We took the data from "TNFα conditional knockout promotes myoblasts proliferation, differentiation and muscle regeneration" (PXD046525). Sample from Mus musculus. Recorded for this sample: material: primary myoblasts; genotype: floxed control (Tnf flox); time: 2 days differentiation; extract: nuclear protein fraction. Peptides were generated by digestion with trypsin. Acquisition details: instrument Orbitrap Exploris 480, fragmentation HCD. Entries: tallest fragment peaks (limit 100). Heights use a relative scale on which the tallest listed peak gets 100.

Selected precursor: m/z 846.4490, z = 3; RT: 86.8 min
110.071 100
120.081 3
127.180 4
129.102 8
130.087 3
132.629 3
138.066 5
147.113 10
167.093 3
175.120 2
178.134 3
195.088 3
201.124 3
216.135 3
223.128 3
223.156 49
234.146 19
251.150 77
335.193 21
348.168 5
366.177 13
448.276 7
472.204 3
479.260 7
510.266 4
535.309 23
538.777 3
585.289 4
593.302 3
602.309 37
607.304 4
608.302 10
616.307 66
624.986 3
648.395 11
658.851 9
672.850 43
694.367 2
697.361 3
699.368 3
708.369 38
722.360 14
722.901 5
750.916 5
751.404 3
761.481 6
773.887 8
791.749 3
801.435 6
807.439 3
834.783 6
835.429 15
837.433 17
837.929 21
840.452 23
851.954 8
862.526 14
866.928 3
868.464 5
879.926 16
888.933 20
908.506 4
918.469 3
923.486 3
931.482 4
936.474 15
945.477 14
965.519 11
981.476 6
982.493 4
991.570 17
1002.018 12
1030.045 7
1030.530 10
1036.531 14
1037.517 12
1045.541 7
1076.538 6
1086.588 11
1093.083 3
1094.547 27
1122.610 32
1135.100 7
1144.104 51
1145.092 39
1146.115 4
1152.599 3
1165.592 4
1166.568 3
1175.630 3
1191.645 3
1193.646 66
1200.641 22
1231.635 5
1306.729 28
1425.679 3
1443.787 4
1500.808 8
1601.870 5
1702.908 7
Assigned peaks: 147.113 [y1], 234.146 [y2], 335.193 [y3], 448.276 [y4], 535.309 [y5], 648.395 [y6], 761.481 [y7], 862.526 [y8], 991.570 [y9], 1122.610 [y10], 1193.646 [y11], 1306.729 [y12], 1443.787 [y13], 1500.808 [y14], 750.916 [y14²⁺], 1601.870 [y15], 801.435 [y15²⁺], 1702.908 [y16], 851.954 [y16²⁺], 908.506 [y17²⁺], 965.519 [y18²⁺], 1030.045 [y19²⁺], 1086.588 [y20²⁺], 1144.104 [y21²⁺], 1200.641 [y22²⁺], 251.150 [b2], 366.177 [b3], 479.260 [b4], 608.302 [b5], 835.429 [b7], 936.474 [b8], 1037.517 [b9], 1094.547 [b10], 616.307 [b11²⁺], 672.850 [b12²⁺], 708.369 [b13²⁺], 773.887 [b14²⁺], 888.933 [b16²⁺], 945.477 [b17²⁺], 1002.018 [b18²⁺], 1045.541 [b19²⁺], 1152.599 [b21²⁺], 129.102 [y1-H2O], 130.087 [y1-NH3], 216.135 [y2-H2O], 1175.630 [y11-H2O], 1135.100 [y21-H2O²⁺], 1191.645 [y22-H2O²⁺], 348.168 [b3-H2O], 918.469 [b8-H2O], 510.266 [b9-H2O²⁺], 1076.538 [b10-H2O], 538.777 [b10-H2O²⁺], 607.304 [b11-H2O²⁺], 699.368 [b13-H2O²⁺], 879.926 [b16-H2O²⁺], 1036.531 [b19-H2O²⁺], 1093.083 [b20-H2O²⁺], 223.156 [a2], 807.439 [a7], 840.452 [precursor-H2O³⁺], 167.093 [int. GH-CO], 195.088 [int. GH], 201.124 [int. LS], 472.204 [int. DLEN], 110.071 [imm. H]
Putative peptide: HLDLENITTGHLAMETLLSLTSK, probability 99%
Modified residues: none; Formula: C110H185N29O37S; Theoretical neutral mass: 2536.3207 Da; Precursor error: +1.8 ppm; Matched intensity: 81%; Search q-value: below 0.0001; From protein: Wings apart-like protein homolog (Wapl, Q65Z40); Protein's organism: Mus musculus; Measured neutral mass: 2536.325 Da